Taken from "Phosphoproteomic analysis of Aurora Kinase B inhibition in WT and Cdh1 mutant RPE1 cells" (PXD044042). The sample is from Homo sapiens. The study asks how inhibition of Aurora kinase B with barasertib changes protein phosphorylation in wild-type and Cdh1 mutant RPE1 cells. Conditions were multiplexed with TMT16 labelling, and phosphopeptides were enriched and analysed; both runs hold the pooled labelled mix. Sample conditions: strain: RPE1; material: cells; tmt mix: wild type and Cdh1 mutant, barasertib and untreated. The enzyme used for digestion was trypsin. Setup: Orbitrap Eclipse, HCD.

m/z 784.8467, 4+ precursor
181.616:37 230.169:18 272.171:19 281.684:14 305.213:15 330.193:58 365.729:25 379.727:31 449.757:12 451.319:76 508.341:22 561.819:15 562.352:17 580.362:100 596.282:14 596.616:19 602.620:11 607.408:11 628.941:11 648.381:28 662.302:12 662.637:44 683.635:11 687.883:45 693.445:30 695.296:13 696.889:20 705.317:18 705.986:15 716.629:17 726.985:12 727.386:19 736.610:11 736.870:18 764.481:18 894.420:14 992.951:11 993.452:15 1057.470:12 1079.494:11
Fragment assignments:
ion	m/z
y1 +K[+304.2071]	451.32
y2 +E	580.36
y3 +I	693.45
y4 +A	764.48
y14++	993.45
y14+++	662.64
y2-H2O	562.35
b3-H3PO4++	330.19
b4-H3PO4++	379.73
intact tag	305.21
Proposed peptide: [+304.2071]-RES[+79.9663]VAS[+79.9663]GDDRAEEDM[+15.9949]DEAIEK[+304.2071]
Estimated probability: 0.90
Modified residues: a TMTpro tag on the N-terminus, phosphorylation on S3, phosphorylation on S6, oxidation on M15 and a TMTpro tag on K21; Formula: C108[13C]14H202N30[15N]4O55P2S; Error: -0.8 ppm; Explained intensity: 44%; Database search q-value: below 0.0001; Source protein: Microtubule-associated protein 1B (MAP1B, P46821); Residues: 990-1010; Order not fixed by the main ion series: R1-G7, D8-E17